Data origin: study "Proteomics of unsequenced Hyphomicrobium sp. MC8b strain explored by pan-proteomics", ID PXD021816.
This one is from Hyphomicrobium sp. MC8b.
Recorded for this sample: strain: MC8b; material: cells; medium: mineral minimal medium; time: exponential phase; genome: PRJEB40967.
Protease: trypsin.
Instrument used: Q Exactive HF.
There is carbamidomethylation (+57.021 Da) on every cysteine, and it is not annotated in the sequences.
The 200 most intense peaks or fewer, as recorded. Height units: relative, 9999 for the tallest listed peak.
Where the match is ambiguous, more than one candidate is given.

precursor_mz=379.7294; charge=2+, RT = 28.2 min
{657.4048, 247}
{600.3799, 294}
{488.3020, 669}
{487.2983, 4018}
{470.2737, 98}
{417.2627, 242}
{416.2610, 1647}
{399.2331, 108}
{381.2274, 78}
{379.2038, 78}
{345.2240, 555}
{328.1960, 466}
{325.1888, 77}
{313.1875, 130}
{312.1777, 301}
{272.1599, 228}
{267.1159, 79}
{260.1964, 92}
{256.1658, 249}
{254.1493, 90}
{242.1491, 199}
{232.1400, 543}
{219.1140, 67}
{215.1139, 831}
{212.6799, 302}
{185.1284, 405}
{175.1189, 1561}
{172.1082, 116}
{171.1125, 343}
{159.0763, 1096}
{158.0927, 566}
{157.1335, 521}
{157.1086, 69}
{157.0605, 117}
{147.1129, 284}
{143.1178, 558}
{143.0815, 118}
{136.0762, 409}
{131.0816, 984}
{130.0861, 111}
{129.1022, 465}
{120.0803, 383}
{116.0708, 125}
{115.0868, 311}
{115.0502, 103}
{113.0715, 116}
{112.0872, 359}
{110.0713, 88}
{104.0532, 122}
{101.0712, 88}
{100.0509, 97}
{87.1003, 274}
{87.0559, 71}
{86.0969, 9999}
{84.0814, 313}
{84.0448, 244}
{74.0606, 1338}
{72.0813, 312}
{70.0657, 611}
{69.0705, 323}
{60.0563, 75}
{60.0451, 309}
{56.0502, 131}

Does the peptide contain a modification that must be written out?
No modification to report.

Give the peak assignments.
74.0606: a1+ | 86.0969: imm L/I | 87.1003: imm L/I isotope | 112.0872: imm R-NH3 | 115.0868: int. AA-CO | 131.0816: a2+ | 143.0815: int. AA | 143.1178: int. GI-CO | 157.1086: y1-H2O+ | 157.1335: int. IA-CO | 158.0927: y1-NH3+ | 159.0763: b2+ | 171.1125: int. GI | 175.1189: y1+ | 185.1284: int. IA | 215.1139: y2-NH3+ | 232.1400: y2+ | 242.1491: int. GIA | 254.1493: b3-H2O+ | 256.1658: int. IAA | 272.1599: b3+ | 313.1875: int. GIAA | 325.1888: b4-H2O+ | 328.1960: y3-NH3+ | 345.2240: y3+ | 399.2331: y4-NH3+ | 416.2610: y4+ | 417.2627: y4+ isotope | 470.2737: y5-NH3+ | 487.2983: y5+ | 488.3020: y5+ isotope | 600.3799: y6+ | 657.4048: y7+

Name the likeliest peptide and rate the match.
* TGIAAIGR 99%

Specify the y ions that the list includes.
y1, y2, y3, y4, y5, y6 and y7.

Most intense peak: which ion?
m/z 86.0969 is imm L/I: the immonium ion of leucine or isoleucine.

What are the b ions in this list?
b2 and b3.